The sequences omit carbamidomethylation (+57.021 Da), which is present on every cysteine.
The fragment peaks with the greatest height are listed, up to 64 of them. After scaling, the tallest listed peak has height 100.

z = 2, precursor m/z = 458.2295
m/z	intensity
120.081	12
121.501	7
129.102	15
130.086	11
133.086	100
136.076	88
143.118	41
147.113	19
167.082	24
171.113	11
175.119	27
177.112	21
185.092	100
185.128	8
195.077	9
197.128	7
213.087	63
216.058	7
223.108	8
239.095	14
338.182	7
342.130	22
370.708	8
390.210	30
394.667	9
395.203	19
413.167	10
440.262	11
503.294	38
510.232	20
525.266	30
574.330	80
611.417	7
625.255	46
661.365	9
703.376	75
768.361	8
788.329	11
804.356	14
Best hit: (+26)-DAEALSQR
Confidence: 0.85
Modifications: an acetaldehyde adduct on the N-terminus; Calculated monoisotopic mass: 914.4458 Da; Precursor mass error: -1.4 ppm; Observed mass: 914.444 Da; Residues whose order the peaks leave open: D1-A2, S6-Q7
Peak annotations: 175.119 (y1 +R), 390.210 (y3 +SQ), 503.294 (y4 +L), 574.330 (y5 +A), 703.376 (y6 +E), 213.087 (b2 +(+26)-DA), 342.130 (b3 +E), 413.167 (b4 +A), 195.077 (b2-H2O), 185.092 (a2), 185.128 (AL internal)

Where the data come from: Organism: Homo sapiens. Sample details: material: iPSC-derived neural progenitor cells; extract: IVNS1ABP antibody co-immunoprecipitation. Cleavage enzyme: trypsin. Tandem mass spectra were obtained on LTQ Orbitrap Elite by means of HCD fragmentation.